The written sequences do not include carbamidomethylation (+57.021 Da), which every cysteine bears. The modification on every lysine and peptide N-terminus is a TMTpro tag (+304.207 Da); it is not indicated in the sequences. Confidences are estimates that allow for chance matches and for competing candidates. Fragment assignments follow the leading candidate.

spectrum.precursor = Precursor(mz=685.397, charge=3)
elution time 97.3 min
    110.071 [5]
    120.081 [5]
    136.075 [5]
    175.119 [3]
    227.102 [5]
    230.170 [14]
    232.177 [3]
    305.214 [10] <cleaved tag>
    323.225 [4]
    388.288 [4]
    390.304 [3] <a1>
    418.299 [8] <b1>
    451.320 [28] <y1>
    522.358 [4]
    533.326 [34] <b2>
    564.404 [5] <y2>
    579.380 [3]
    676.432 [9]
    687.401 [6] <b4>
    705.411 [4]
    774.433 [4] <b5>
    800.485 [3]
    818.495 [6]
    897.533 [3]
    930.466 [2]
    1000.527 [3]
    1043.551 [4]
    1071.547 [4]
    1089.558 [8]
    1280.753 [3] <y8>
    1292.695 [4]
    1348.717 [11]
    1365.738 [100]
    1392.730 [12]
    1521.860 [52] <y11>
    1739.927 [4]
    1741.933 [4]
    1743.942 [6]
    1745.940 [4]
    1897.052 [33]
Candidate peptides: {"LDPGSPELQQVLK with a sodium ion in place of a proton (+21.982 Da) (unlocalised)": "strong, 90%"}
Precursor neutral mass: 2053.169 Da

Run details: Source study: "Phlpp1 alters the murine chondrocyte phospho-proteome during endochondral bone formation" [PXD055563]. Taxon: Mus musculus. Conditions of this sample: material: chondrocytes; extract: total protein (unenriched); fraction: 05. The proteins underwent trypsin digestion. MS used: Orbitrap Fusion Lumos.